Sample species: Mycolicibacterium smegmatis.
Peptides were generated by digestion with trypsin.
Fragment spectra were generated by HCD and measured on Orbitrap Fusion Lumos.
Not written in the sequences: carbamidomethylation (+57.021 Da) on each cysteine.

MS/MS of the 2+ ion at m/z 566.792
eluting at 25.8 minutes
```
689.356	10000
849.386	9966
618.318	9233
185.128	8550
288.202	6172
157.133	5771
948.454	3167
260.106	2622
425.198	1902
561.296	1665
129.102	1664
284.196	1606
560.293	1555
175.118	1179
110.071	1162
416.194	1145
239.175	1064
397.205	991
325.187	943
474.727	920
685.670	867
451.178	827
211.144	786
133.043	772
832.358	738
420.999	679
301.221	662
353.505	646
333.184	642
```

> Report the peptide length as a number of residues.
11 residues in total.

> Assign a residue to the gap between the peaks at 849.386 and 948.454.
Gap: 99.068 | Match: valine (V) | Residue mass: 99.068

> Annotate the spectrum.
175.12 is y1; 288.20 is y2; 561.30 is y5; 618.32 is y6; 689.36 is y7; 849.39 is y8; 425.20 is y8^2; 948.45 is y9; 474.73 is y9^2; 185.13 is b2; 284.20 is b3; 832.36 is y8-NH3; 416.19 is y8-H2O^2; 157.13 is a2; 260.11 is int. VC; 133.04 is imm C(cam)

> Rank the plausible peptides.
- ALVCAGGTDLR: 99%

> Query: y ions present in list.
y1, y2, y5, y6, y7, y8 and y9.

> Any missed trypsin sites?
Count: 0.